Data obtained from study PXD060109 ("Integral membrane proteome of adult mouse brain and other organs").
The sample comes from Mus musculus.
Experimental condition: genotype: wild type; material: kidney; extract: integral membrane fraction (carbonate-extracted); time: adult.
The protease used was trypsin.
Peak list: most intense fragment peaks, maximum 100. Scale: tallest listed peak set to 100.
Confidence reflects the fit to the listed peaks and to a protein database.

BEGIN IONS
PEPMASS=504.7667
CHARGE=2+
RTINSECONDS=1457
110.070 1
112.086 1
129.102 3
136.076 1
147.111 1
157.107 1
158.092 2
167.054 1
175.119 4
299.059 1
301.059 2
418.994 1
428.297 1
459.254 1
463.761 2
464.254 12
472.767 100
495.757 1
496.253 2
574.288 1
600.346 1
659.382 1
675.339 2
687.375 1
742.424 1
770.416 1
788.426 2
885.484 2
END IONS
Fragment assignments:
175.119 y1
600.346 b6
687.375 b7
157.107 y1-H2O
158.092 y1-NH3
675.339 y7-CH4SO
788.426 y8-CH4SO
770.416 b8-CH4SO
659.382 a7
472.767 precursor-CH4SO++
495.757 precursor-H2O++
496.253 precursor-NH3++
112.086 Imm-R-NH3
Leading candidate: RLSVGSSM(ox)R, fairly high, 90%
Mass error: +0.6 ppm
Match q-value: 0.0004
Species: Mus musculus
Residues whose order the peaks leave open: R1-S6